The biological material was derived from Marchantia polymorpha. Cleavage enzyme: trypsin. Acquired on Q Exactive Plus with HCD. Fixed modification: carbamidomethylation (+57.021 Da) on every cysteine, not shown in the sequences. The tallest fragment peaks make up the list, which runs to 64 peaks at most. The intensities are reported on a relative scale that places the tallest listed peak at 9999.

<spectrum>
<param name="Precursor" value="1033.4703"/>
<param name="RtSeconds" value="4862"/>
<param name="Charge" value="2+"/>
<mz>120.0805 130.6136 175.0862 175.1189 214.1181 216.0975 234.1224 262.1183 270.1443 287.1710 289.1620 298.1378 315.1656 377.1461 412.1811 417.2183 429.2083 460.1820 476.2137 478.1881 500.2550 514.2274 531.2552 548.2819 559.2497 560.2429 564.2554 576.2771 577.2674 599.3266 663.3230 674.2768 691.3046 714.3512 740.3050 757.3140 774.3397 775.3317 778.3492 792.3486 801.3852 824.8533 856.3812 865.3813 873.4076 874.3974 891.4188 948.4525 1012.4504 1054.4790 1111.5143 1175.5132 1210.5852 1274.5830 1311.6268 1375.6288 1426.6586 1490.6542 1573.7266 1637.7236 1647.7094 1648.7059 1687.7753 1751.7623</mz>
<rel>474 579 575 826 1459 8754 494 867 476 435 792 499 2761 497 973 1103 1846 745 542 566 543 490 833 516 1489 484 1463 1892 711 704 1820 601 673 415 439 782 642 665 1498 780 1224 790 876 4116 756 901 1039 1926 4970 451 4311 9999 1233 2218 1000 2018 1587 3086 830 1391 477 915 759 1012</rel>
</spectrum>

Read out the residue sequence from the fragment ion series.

Precursor: m/z 1033.4703; charge: 2+; neutral mass: 2064.926 Da.

The y ladder begins at 19.018 (water plus a proton) and is read from the C-terminus:
y1 175.1189: +156.1011 = R
y2 289.1620: +114.0431 = N
y3 417.2183: +128.0563 = Q
y4 564.2554: +147.0371 = M(+15.99)
y5 663.3230: +99.0676 = V
y6 778.3492: +115.0262 = D
y7 865.3813: +87.0321 = S
y8 1012.4504: +147.0691 = F
y9 1175.5132: +163.0628 = Y
y10 1274.5830: +99.0698 = V
y11 1375.6288: +101.0458 = T
y12 1490.6542: +115.0254 = D
y13 1637.7236: +147.0694 = F
y14 1751.7623: +114.0387 = N
Delta mass, final y ion to intact peptide (MH+): 314.17 = a gap that may be K + W (this step gives no order)

b series, N-terminal end first, starting from the mass of a proton (1.007):
b2 216.0975: +215.0902 = a gap that may be N + T, or Q + S (this step gives no order)
b3 315.1656: +99.0681 = V
b4 429.2083: +114.0427 = N
b5 576.2771: +147.0688 = F
b6 691.3046: +115.0275 = D
b7 792.3486: +101.0440 = T
b8 891.4188: +99.0702 = V
b9 1054.4790: +163.0602 = Y

Reading, N- to C-terminus: [215.0902 Da]VNFDTVYFSDVM(ox)QNR (unresolved stretches are given as masses).

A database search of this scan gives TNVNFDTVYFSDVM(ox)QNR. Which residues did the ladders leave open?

215.0902 = TN (calculated 215.091)
Whole peptide: calculated 2064.921 Da, measured 2064.926.

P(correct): 0.99
Annotation:
imm(F)	120.08
y1	175.12
int NV	214.12
b2	216.10
int NF-28	234.12
int NF	262.12
a3	287.17
y2	289.16
b3-17	298.14
b3	315.17
int NFD	377.15
b4-17	412.18
y3	417.22
b4	429.21
int VNFD	476.21
y4-64	500.26
a5	548.28
b5-17	559.25
y4	564.26
b5	576.28
y5-64	599.33
y5	663.32
b6-17	674.28
b6	691.30
y6-64	714.35
b7-18	774.34
b7-17	775.33
y6	778.35
b7	792.35
y7-64	801.39
y7	865.38
b8-18	873.41
b8-17	874.40
b8	891.42
y8-64	948.45
y8	1012.45
b9	1054.48
y9-64	1111.51
y9	1175.51
y10-64	1210.59
y10	1274.58
y11-64	1311.63
y11	1375.63
y12-64	1426.66
y12	1490.65
y13-64	1573.73
y13	1637.72
y14-64	1687.78
y14	1751.76